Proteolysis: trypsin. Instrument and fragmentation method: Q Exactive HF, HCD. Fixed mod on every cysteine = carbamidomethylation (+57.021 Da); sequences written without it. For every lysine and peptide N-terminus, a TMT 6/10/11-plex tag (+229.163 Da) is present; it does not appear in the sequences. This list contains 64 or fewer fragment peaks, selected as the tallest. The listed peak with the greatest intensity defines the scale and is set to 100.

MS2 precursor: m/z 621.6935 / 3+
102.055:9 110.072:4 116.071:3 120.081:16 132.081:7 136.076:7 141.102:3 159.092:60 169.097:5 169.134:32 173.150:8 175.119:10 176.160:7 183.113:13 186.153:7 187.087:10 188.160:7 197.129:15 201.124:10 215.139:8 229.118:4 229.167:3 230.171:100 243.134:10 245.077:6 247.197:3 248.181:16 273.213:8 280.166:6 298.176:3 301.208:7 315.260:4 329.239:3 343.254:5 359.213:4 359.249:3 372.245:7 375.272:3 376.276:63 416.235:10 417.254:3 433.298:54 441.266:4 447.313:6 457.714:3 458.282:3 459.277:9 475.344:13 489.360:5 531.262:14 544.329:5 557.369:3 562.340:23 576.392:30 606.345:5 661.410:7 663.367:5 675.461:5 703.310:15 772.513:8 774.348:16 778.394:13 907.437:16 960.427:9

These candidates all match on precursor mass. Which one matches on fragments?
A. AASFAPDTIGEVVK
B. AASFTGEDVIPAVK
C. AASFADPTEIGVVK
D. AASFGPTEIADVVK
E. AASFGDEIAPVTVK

AASFGDEIAPVTVK, listed as E. Matched b and y ion counts: 6 for A, 6 for B, 6 for C, 7 for D and 12 for E.

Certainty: 0.99
Peak identities: 102.055 is immonium E; 120.081 is immonium F; 230.171 is whole tag; 273.213 is a_1; 280.166 is PVT-H2O internal; 298.176 is PVT internal; 301.208 is b_1; 359.249 is y_1-NH3; 372.245 is b_2; 376.276 is y_1; 441.266 is b_3-H2O; 459.277 is b_3; 475.344 is y_2; 576.392 is y_3; 606.345 is b_4; 663.367 is b_5; 675.461 is y_4; 772.513 is y_5; 778.394 is b_6; 907.437 is b_7